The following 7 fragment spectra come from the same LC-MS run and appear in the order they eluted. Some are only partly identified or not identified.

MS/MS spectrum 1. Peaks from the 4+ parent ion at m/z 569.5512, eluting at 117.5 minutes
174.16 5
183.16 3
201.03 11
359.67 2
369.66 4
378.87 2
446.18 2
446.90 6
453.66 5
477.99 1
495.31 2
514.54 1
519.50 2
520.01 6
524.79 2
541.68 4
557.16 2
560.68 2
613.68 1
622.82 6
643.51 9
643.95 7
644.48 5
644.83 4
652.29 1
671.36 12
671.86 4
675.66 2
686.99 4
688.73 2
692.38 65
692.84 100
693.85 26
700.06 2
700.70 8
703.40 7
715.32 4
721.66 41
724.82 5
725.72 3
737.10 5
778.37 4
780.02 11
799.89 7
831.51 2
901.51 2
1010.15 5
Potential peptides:
1. ISFVDRSEVLTHIGNEM[Oxidation]LAK: near certain
Matched intensity: 59%; Cleavages seen: 7 of 19; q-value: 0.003; Order taken from the database: V4-R6, S7-E8, V9-H12, G14-K20
Marked peaks: 201.03 -> b2, 359.67 -> b6 2+, 643.51 -> y17 3+, 671.36 -> y12 2+, 692.38 -> y18 3+, 692.84 -> b12 2+, 721.66 -> y19 3+, 778.37 -> y7

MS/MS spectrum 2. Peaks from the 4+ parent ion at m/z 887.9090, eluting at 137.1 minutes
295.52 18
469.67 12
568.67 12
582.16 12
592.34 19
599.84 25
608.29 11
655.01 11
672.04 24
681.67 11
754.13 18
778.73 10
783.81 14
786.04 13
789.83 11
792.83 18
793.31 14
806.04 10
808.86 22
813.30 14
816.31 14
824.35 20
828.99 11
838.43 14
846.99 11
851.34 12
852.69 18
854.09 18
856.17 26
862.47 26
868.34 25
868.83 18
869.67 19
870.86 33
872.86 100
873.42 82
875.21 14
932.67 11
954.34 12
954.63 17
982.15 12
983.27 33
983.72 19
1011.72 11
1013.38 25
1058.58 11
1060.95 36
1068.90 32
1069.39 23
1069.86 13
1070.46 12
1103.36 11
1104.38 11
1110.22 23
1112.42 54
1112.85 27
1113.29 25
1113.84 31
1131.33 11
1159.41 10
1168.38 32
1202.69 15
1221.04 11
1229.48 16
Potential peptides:
1. LFNHLENNQSQSN[Deamidated]GGYPPYNVELVDENHYR: very likely
Matched intensity: 27%; Cleavages seen: 10 of 29; Order taken from the database: L1-E6, S10-Q11, N13-G14, P18-R30
Marked peaks: 754.13 -> b6, 792.83 -> b14 2+, 824.35 -> y13 2+, 868.34 -> b7, 872.86 -> y14 2+, 954.63 -> y15 2+, 982.15 -> b8, 983.27 -> y16 2+, 1068.90 -> y18 2+, 1110.22 -> b9, 1112.42 -> y19 2+

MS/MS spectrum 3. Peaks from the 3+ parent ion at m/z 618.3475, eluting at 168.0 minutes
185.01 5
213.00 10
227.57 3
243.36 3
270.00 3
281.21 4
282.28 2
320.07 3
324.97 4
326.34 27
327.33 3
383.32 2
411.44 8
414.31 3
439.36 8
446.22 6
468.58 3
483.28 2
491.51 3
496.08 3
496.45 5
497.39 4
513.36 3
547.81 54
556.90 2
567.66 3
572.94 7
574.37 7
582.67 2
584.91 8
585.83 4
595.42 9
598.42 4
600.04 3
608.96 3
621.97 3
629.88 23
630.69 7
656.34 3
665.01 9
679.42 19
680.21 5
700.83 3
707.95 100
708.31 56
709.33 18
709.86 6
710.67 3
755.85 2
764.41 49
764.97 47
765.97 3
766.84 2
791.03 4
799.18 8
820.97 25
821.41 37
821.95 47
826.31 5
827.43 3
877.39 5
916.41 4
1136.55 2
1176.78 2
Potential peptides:
1. VLILGVNGFIGN[Deamidated]HLTER: likely
2. VLILGVN[Deamidated]GFIGNHLTER: long shot
Marked peaks for the leading candidate: 213.00 -> b2, 326.34 -> b3, 439.36 -> b4, 496.45 -> b5, 547.81 -> y15 3+, 572.94 -> y10 2+, 595.42 -> b6, 600.04 -> b12 2+, 629.88 -> y11 2+, 679.42 -> y12 2+, 707.95 -> y13 2+, 764.41 -> y14 2+, 821.41 -> y15 2+

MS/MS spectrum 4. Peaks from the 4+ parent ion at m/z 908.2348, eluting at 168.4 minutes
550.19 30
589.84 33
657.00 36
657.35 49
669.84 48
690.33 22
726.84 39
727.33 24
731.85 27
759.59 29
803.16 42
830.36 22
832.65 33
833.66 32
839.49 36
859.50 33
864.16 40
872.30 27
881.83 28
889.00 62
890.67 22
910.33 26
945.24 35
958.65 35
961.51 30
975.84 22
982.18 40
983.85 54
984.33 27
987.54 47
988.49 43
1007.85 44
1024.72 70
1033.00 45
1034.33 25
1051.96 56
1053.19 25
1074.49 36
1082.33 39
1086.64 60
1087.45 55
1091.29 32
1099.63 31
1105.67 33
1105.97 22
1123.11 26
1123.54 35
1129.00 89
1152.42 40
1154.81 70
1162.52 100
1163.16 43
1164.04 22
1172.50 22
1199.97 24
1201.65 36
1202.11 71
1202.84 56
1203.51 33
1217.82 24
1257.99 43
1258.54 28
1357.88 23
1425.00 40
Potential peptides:
1. VAGEALSRPVVSDGLVLIHTSN[Deamidated]GQLQALNEADGAVK: likely
2. VAGEALSRPVVSDGLVLIHTSNGQ[Deamidated]LQALNEADGAVK: long shot
Marked peaks for the leading candidate: 669.84 -> b14 2+, 727.33 -> y21 3+, 803.16 -> y8, 832.65 -> b17 2+, 889.00 -> b18 2+, 983.85 -> y19 2+, 987.54 -> y10, 1051.96 -> b21 2+, 1202.11 -> b24 2+, 1258.54 -> b25 2+, 1357.88 -> b27 2+

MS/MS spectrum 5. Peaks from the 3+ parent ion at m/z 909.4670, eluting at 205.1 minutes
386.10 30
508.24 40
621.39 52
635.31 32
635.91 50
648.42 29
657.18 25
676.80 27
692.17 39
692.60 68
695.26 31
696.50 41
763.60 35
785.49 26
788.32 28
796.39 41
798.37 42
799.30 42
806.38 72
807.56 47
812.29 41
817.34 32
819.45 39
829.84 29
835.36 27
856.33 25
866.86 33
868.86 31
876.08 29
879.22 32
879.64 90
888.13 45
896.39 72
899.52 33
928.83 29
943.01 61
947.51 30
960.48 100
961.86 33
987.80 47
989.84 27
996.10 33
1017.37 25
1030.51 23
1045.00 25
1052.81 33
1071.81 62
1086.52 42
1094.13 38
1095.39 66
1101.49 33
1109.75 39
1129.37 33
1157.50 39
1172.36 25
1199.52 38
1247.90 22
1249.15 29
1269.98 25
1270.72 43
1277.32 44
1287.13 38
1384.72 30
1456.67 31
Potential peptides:
1. AAGEPLPAVVPAGPDNPM[Oxidation]GLYALYIGR at M+1: long shot
2. AAGEPLPAVVPAGPDN[Deamidated]PM[Oxidation]GLYALYIGR: long shot
Marked peaks for the leading candidate: 508.24 -> y4, 621.39 -> y5, 692.17 -> y6, 788.32 -> b9-H2O, 798.37 -> y14 2+, 806.38 -> b9, 807.56 -> b9 iso1, 879.64 -> b19 2+, 960.48 -> y18 2+, 1017.37 -> b21 2+, 1052.81 -> b22 2+, 1094.13 -> y21 2+, 1109.75 -> b23 2+, 1172.36 -> y10, 1199.52 -> y23 2+, 1247.90 -> b25 2+, 1456.67 -> b16

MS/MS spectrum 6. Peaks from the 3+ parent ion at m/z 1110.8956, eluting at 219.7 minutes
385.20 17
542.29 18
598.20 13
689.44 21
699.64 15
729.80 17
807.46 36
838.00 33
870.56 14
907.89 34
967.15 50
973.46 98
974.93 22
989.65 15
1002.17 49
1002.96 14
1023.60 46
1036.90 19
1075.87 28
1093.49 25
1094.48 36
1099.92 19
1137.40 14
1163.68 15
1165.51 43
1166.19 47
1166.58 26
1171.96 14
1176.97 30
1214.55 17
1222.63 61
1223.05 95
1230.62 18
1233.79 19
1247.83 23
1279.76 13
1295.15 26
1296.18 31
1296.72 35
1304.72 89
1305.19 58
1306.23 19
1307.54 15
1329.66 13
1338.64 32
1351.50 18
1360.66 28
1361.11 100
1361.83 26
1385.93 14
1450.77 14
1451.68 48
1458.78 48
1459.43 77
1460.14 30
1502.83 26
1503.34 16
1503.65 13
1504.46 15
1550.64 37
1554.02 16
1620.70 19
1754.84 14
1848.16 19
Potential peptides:
1. LLTSPVLYN[Deamidated]GNLVVGDSEGYLHWINVEDGR: toss-up
2. LLTSPVLYNGN[Deamidated]LVVGDSEGYLHWINVEDGR: long shot
Marked peaks for the leading candidate: 689.44 -> y6, 729.80 -> y12 2+, 838.00 -> y14 2+, 907.89 -> y24 3+, 973.46 -> y17 2+, 1002.17 -> y27 3+, 1094.48 -> b21-H2O 2+, 1165.51 -> y21 2+, 1171.96 -> b22 2+, 1223.05 -> y22 2+, 1295.15 -> y23-H2O 2+, 1361.11 -> y24 2+, 1385.93 -> b13, 1458.78 -> y12 or y26 2+, 1550.64 -> b28 2+

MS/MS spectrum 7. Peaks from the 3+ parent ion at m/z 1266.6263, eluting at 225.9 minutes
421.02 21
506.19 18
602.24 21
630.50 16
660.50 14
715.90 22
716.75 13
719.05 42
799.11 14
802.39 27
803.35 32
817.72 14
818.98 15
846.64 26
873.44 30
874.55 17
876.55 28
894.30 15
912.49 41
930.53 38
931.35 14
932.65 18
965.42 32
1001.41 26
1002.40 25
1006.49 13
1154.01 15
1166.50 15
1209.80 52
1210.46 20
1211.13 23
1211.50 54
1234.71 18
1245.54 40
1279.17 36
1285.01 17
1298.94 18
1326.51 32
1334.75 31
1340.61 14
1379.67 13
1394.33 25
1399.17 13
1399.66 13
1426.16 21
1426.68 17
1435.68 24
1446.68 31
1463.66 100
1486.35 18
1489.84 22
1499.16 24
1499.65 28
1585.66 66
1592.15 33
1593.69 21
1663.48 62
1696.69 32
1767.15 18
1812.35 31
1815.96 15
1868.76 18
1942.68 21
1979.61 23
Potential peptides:
1. SEN[Deamidated]GLLTTIAC[Carbamidomethyl]GPTGEVNYALEGAVFMAGASIQWLR: toss-up
2. SENGLLTTIAC[Carbamidomethyl]GPTGEVN[Deamidated]YALEGAVFMAGASIQWLR: long shot
Marked peaks for the leading candidate: 602.24 -> y4, 802.39 -> y6, 873.44 -> y7, 874.55 -> y7 iso1, 912.49 -> b9-H2O or y8-H2O, 930.53 -> y8, 931.35 -> y8 iso1, 1001.41 -> y9 or b10, 1154.01 -> y21-H2O 2+, 1210.46 -> b24 2+, 1399.17 -> y26 2+ or b27 2+, 1463.66 -> b29 2+, 1489.84 -> b30-H2O 2+ or y14-NH3, 1499.16 -> b30 2+, 1585.66 -> b16-NH3, 1592.15 -> y30 2+, 1812.35 -> b35 2+, 1815.96 -> b18

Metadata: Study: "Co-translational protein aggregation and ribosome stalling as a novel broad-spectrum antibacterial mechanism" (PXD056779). organism=Escherichia coli. Proteolysis: trypsin. The instrument was LTQ Orbitrap Elite. Low-resolution MS/MS; allow 0.5 m/z on fragment masses.